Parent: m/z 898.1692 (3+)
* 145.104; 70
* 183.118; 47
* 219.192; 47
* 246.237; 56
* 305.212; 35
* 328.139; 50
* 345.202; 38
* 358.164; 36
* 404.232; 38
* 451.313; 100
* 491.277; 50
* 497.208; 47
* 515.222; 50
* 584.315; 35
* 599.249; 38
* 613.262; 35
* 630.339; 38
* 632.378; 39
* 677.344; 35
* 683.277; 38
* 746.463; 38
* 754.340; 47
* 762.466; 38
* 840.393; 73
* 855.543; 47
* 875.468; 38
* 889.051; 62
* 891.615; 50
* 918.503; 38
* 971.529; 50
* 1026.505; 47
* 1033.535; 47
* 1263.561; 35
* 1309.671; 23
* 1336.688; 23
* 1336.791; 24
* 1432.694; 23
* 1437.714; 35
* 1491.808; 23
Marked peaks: 451.31 y1 +K(+304.21) | 891.62 y5 | 491.28 b2 +(+304.21)-AD | 677.34 b4 +GE | 840.39 b5 +Y | 1309.67 b9 | 1437.71 b10 +Q | 305.21 whole tag
Possible peptides:
1) (+304.21)-ADGEYWLGLQNLHLLTLK(+304.21) | 0.90
Chemical formula: C111[13C]14H198N30[15N]2O33; Theoretical neutral mass: 2691.5209 Da; Matched intensity: 24%; Protein match: Fibrinogen C-terminal domain-containing protein (MFAP4, A0ABI8A1L0); Taxon: Felis catus

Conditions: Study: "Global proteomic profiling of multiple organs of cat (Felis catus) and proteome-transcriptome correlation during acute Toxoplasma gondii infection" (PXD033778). This sample is of Felis catus origin. The sample: time: 7 days post-infection. Proteolysis: trypsin. What were the spectra measured on? TripleTOF 5600.